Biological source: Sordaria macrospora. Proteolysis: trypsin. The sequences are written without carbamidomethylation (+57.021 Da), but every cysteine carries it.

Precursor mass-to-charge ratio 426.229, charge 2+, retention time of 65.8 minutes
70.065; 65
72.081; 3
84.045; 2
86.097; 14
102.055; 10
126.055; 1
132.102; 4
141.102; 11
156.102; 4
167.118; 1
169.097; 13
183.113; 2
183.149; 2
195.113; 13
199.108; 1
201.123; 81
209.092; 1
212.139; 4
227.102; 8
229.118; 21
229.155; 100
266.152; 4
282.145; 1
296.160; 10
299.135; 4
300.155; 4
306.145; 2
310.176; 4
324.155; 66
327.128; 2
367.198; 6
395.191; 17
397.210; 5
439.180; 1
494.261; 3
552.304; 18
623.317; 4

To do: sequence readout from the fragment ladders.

Neutral mass 850.443 Da (precursor m/z 426.229, 2+).

y ions: C-terminus first, starting mass water plus a proton (19.018):
y1 132.102: +113.084 = L/I
y2 229.155: +97.053 = P
y? 552.304: +323.149 = a gap (could be H + W, in either order)
Intact peptide (MH+) less the final y ion: 299.15 = a gap (could be L/I + W, in either order)

Series: b; read from: N-terminus; start: a proton (1.007):
b2 229.118: +228.111 = a gap (could be D + L/I, or E + V, or M + P, in either order)
b3 300.155: +71.037 = A
b4 397.210: +97.055 = P
b5 494.261: +97.051 = P
Difference between MH+ less water and the last b ion: 339.18 = an unresolved gap

Between the cleavages of b 494.261 and y 229.155, by the precursor mass: 129.04 = E

What the steps support is (228.111 Da)APPEPL; they leave the rest open. Mass does not tell L from I, so L stands for either.

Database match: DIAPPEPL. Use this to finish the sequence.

DI weighs 228.111, for the gap of 228.111.
Its calculated mass is 850.444 Da, and the precursor gives 850.443.

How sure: 0.99
Fragment assignments: 70.065: Imm-P, 84.045: Imm-E-H2O, 86.097: Imm-L/I, 102.055: Imm-E, 132.102: y1, 141.102: AP-CO internal, 167.118: PP-CO internal, 169.097: AP internal, 195.113: PP internal, 199.108: PE-CO internal, 201.123: a2, 209.092: PE-H2O internal, 227.102: PE internal, 229.118: b2, 229.155: y2, 266.152: APP internal, 282.145: b3-H2O, 300.155: b3, 306.145: PPE-H2O internal, 324.155: PPE internal, 395.191: APPE internal, 397.210: b4, 494.261: b5, 552.304: y5